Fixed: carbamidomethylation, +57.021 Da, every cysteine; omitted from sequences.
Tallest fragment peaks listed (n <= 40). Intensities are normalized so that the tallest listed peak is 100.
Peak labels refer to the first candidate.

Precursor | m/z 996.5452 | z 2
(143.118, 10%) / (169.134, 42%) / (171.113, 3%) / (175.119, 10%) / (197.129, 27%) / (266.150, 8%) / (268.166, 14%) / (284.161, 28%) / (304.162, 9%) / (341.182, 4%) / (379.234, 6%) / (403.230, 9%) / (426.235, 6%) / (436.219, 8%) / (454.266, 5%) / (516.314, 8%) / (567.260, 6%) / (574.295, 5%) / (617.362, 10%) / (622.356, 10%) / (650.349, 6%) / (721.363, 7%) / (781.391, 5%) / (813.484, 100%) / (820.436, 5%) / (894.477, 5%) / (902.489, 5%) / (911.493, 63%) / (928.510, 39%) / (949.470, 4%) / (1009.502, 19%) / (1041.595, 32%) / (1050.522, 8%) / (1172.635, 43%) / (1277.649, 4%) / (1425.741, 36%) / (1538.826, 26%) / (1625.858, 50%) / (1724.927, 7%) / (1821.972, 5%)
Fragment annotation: y1 at 175.119 | y2 at 304.162 | y3 at 403.230 | y4 at 516.314 | y5 at 617.362 | y7 at 813.484 | y8 at 928.510 | y9 at 1041.595 | y10 at 1172.635 | y13 at 1425.741 | y14 at 1538.826 | y15 at 1625.858 | y16 at 1724.927 | y17 at 1821.972 | y17^2 at 911.493 | b2 at 171.113 | b3 at 268.166 | b5 at 454.266 | y17-H2O^2 at 902.489 | a2 at 143.118 | internal-PV-CO at 169.134 | internal-PV at 197.129 | internal-PVS-H2O at 266.150 | internal-PVS at 284.161
Assignment: GIPVSLN[Ammonia-loss]GVMLDPVTLVER
How sure: 70%
Measured neutral mass: 1991.076 Da

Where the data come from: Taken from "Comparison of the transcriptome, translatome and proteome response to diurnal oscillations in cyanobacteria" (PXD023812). The sample under study is from Synechocystis sp. PCC 6803 substr. GT-I. The sample: strain: PCC 6803 substrain GT-I; material: cells; medium: BG-11; setting: turbidostat photobioreactor, artificial day-night light regime, 7% CO2. Proteins were digested with trypsin. For these measurements the instrument was Q Exactive HF and fragmentation was done by HCD.